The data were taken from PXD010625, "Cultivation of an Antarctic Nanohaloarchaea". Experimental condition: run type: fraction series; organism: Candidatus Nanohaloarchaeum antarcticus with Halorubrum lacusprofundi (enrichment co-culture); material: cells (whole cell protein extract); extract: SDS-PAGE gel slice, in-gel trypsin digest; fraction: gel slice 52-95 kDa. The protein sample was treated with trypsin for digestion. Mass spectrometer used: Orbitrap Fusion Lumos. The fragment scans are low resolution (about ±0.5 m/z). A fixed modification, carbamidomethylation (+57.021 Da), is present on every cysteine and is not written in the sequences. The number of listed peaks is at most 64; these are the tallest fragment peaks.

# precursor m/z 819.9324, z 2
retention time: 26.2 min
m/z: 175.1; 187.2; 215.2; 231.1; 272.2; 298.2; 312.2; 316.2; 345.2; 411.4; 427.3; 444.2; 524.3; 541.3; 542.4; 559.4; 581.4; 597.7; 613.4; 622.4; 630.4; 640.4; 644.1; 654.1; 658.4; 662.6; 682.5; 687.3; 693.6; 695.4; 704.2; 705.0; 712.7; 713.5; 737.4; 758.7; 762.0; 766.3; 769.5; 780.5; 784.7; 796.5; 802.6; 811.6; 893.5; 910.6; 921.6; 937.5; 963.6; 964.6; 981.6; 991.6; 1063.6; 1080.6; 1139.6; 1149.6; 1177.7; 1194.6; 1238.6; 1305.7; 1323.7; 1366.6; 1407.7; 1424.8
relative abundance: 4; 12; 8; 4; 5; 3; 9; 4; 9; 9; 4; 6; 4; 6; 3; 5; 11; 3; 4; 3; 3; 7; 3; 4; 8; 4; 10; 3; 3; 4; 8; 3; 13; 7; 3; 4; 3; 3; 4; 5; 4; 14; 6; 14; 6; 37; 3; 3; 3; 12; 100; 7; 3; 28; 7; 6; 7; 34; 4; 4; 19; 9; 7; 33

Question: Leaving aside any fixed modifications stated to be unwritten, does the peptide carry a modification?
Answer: No modification to report.

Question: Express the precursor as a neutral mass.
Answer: Mass (neutral) 1637.850 Da, computed as (m/z − 1.00728) × 2.

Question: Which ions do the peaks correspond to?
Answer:
175.1  y1
312.2  y2
411.4  y3
524.3  y4
581.4  y5
682.5  y6
796.5  y7
910.6  y8
981.6  y9
1080.6  y10
1194.6  y11
1323.7  y12
662.6  y12^2+
1424.8  y13
712.7  y13^2+
769.5  y14^2+
215.2  b2
316.2  b3
559.4  b5
658.4  b6
893.5  y8-NH3
963.6  y9-H2O
964.6  y9-NH3
1063.6  y10-NH3
1177.7  y11-NH3
1305.7  y12-H2O
1407.7  y13-NH3
298.2  b3-H2O
427.3  b4-H2O
541.3  b5-H2O
640.4  b6-H2O
187.2  a2
630.4  a6

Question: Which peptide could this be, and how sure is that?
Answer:
1) TITENVANNTGIVHR (confidence 0.99)

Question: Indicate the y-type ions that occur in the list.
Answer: y1, y2, y3, y4, y5, y6, y7, y8, y9, y10, y11, y12, y13 and y14.

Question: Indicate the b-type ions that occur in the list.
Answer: b2, b3, b5 and b6.

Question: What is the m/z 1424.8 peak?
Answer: m/z 1424.8 represents y13, namely the last 13 residues (TENVANNTGIVHR), charge 1+.

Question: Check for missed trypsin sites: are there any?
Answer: None present.